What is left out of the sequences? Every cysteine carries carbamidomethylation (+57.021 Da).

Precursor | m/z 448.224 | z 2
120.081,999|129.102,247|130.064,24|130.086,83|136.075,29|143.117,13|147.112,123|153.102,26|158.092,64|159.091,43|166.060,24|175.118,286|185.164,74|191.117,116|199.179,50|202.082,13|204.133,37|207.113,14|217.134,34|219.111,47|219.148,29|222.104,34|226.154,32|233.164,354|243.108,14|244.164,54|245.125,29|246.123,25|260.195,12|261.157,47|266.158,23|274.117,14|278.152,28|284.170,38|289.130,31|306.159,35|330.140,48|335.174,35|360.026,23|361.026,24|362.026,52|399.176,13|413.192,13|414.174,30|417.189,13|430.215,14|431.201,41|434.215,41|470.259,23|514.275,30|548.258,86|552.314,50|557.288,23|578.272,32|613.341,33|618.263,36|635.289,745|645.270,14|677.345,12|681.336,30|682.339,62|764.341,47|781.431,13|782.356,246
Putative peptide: LFSNQMR (very strong, 99%)
PTMs: none
Monoisotopic mass: 894.4382 Da
Explained intensity: 62%
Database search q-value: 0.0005
Source protein: LisH domain-containing protein ARMC9 (Armc9, Q9D2I5)
Location: 274-280
Species: Mus musculus
Neutral mass: 894.433 Da
Order not fixed by the main ion series: none
Peak labels:
  175.118 y1 +R
  306.159 y2 +M
  434.215 y3 +Q
  548.258 y4 +N
  635.289 y5 +S
  782.356 y6 +F
  261.157 b2 +LF
  158.092 y1-NH3
  289.130 y2-NH3
  417.189 y3-NH3
  618.263 y5-NH3
  764.341 y6-H2O
  233.164 a2
  202.082 int. SN
  243.108 int. NQ
  330.140 int. SNQ
  120.081 imm(F)

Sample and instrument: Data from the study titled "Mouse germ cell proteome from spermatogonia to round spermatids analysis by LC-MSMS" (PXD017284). Organism(s): Mus musculus. Digestion protease: trypsin. Spectra were acquired by HCD fragmentation; the instrument was Q Exactive HF.